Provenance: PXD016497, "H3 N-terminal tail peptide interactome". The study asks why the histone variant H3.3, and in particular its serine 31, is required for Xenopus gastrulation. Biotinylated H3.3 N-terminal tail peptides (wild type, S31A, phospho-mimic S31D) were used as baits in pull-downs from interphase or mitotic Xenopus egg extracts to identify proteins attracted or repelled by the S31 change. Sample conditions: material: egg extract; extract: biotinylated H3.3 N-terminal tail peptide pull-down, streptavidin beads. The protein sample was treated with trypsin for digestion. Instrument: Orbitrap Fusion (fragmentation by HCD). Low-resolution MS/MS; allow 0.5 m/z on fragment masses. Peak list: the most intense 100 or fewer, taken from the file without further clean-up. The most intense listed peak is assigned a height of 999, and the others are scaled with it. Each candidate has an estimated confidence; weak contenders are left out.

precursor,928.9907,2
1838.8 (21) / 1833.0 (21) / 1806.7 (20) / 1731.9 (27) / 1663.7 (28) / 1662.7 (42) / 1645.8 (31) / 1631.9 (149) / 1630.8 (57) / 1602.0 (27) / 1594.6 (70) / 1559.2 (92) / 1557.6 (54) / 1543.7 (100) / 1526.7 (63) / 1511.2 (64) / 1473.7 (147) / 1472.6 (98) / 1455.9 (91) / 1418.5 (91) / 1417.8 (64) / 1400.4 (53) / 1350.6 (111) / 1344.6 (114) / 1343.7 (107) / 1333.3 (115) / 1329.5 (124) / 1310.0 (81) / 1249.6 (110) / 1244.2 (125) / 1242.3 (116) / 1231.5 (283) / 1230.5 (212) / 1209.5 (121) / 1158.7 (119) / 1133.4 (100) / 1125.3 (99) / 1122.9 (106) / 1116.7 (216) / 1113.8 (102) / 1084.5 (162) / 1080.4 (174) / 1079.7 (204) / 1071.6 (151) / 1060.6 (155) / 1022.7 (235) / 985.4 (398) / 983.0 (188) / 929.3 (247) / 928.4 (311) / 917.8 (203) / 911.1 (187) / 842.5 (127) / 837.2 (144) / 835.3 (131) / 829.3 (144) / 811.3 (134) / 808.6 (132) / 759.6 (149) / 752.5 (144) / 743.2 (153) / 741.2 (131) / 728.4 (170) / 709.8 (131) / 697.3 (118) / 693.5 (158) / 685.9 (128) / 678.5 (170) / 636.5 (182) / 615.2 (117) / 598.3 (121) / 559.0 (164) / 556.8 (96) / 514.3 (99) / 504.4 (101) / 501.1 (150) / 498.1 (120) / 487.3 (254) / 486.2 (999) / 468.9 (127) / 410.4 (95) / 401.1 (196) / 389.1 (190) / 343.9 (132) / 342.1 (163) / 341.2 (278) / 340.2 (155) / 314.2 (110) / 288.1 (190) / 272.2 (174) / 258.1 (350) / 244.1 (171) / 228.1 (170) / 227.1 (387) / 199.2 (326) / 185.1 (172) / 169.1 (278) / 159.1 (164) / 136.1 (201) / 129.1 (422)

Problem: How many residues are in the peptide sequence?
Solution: A total of 16 residues.

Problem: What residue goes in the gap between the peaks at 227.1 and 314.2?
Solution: It works out to 87.1, which fits serine (S) (residue mass 87.0).

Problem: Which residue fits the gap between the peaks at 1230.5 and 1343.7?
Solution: The interval measures 113.2 and matches leucine or isoleucine (L/I), residue mass 113.1.

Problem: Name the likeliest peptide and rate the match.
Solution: LLSAELNMEQLEPLEK
Confidence in the match: 0.99

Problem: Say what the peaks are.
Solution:
486.2: y4
129.1: y1-H2O
985.4: y8
227.1: b2
258.1: y2-H2O
199.2: a2
487.3: y4 iso1
1230.5: y10
389.1: y3
728.4: y6
559.0: y9^2
741.2: b7
615.2: y5
314.2: b3
1343.7: y11
1543.7: y13
514.3: b5
1472.6: y12
1526.7: y13-NH3
1630.8: y14

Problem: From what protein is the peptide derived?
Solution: Protein FAM98B (XELAEV_18039986mg, A0A974C8U3), residues 180 to 195.

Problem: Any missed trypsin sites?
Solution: No missed sites.